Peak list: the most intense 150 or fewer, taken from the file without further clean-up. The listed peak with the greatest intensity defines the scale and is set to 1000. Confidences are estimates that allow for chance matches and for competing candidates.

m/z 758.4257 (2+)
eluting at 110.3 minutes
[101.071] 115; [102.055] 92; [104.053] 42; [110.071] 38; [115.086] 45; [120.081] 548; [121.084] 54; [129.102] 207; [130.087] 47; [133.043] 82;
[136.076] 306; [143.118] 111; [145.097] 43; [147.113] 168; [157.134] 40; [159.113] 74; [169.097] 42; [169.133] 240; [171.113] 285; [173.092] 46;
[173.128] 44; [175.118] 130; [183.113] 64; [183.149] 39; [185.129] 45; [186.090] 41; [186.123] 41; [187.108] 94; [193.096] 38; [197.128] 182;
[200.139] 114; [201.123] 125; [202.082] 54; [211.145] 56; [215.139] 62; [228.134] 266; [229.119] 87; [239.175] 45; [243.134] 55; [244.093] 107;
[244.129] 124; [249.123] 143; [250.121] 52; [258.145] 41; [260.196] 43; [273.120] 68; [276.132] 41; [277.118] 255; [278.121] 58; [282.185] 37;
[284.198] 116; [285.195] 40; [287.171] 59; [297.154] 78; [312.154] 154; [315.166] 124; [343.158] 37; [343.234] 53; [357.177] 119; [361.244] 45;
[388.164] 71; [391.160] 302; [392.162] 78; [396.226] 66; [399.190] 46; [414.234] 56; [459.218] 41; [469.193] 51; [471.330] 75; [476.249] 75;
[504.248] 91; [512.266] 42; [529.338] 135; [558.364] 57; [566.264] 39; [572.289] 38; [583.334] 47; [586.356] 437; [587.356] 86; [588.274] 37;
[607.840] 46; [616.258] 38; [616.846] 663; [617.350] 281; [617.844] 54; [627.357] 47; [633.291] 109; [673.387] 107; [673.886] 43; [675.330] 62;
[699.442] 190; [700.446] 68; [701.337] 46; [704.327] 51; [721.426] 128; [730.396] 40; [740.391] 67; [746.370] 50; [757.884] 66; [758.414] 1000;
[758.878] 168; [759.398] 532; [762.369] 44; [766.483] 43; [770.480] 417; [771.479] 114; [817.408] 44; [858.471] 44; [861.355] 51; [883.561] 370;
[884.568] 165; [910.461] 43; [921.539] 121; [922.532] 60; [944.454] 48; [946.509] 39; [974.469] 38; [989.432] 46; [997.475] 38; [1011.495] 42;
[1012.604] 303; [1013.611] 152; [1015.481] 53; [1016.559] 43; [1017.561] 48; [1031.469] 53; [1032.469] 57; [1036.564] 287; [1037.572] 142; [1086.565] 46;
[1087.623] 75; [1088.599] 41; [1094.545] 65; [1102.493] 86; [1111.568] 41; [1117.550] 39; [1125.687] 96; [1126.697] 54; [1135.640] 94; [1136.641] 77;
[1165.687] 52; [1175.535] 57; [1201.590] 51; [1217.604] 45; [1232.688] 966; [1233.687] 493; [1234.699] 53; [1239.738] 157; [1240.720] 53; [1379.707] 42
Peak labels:
- imm(E), 102.055
- imm(F), 120.081
- imm(F) isotope, 121.084
- y(1)-H2O, 129.102
- y(1)-NH3, 130.087
- y(1), 147.113
- a(2), 249.123
- y(2), 260.196
- b(2), 277.118
- b(2) isotope, 278.121
- y(3)-H2O, 343.234
- internal ENL, 357.177
- y(3), 361.244
- b(3), 391.160
- b(3) isotope, 392.162
- a(4), 476.249
- b(4), 504.248
- y(5), 529.338
- y(6), 586.356
- y(6) isotope, 587.356
- b(5)-NH3, 616.258
- b(5), 633.291
- y(7), 699.442
- y(7) isotope, 700.446
- b(6), 746.370
- y(8), 770.480
- y(8) isotope, 771.479
- b(7), 817.408
- y(9), 883.561
- y(9) isotope, 884.568
- y(10), 1012.604
- y(10) isotope, 1013.611
- y(11), 1125.687
- y(11) isotope, 1126.697
- y(12), 1239.738
Proposed peptide: FENLEIAIGPATLK [high]
PTMs: none
Calculated monoisotopic mass: 1514.8344 Da
Matched intensity: 31%

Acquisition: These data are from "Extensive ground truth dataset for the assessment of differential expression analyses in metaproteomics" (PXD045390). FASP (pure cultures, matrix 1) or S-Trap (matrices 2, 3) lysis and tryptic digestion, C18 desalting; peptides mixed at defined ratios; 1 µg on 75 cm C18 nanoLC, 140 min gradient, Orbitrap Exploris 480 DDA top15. Enzymatic digestion was performed using trypsin. Instrument: Orbitrap Exploris 480 (fragmentation by HCD).